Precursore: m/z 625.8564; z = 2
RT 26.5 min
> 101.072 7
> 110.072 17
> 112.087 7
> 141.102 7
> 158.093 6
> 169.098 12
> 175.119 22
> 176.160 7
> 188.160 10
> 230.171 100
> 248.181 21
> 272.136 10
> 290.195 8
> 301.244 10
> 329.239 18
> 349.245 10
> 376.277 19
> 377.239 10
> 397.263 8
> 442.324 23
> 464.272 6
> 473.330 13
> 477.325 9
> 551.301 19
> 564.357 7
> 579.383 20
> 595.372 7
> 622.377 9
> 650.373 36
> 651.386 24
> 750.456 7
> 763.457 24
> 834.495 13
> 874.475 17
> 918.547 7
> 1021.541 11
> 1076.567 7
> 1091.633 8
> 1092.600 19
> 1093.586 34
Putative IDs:
1. [TMT6plex]-FSSVLAQNR	very high
Modified residues: a TMT 6/10/11-plex tag on the N-terminus
Monoisotopic mass: 1249.6982 Da
Precursor error: +0.1 ppm
Explained intensity: 47%
Backbone bonds with an ion: 7 of 8
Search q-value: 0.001
Protein match: Ribonuclease inhibitor (RNH1, P13489)
Precursor neutral mass: 1249.698 Da
Order taken from the database: Q7-N8
Assignments:
> 101.072 7 [Q immonium]
> 110.072 17 [n/a]
> 112.087 7 [R-17 immonium]
> 141.102 7 [n/a]
> 158.093 6 [y1-17]
> 169.098 12 [n/a]
> 175.119 22 [y1]
> 176.160 7 [n/a]
> 188.160 10 [n/a]
> 230.171 100 [whole tag]
> 248.181 21 [n/a]
> 272.136 10 [y2-17]
> 290.195 8 [n/a]
> 301.244 10 [n/a]
> 329.239 18 [n/a]
> 349.245 10 [a1]
> 376.277 19 [n/a]
> 377.239 10 [b1]
> 397.263 8 [n/a]
> 442.324 23 [n/a]
> 464.272 6 [b2]
> 473.330 13 [n/a]
> 477.325 9 [n/a]
> 551.301 19 [b3]
> 564.357 7 [n/a]
> 579.383 20 [n/a]
> 595.372 7 [n/a]
> 622.377 9 [a4]
> 650.373 36 [b4]
> 651.386 24 [n/a]
> 750.456 7 [n/a]
> 763.457 24 [b5]
> 834.495 13 [b6]
> 874.475 17 [y8]
> 918.547 7 [n/a]
> 1021.541 11 [n/a]
> 1076.567 7 [n/a]
> 1091.633 8 [n/a]
> 1092.600 19 [n/a]
> 1093.586 34 [n/a]

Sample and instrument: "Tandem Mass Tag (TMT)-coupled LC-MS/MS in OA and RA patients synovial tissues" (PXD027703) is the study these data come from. The sample originates from Homo sapiens. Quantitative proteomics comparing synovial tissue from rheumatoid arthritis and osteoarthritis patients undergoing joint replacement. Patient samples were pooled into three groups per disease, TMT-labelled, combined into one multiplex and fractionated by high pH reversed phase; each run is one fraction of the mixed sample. Recorded for this sample: run type: fraction series; material: synovial tissue; mixed groups: rheumatoid arthritis pools and osteoarthritis pools; extract: high pH reversed-phase peptide fraction. Digestion protease: trypsin. Instrument = Q Exactive; fragmentation = HCD.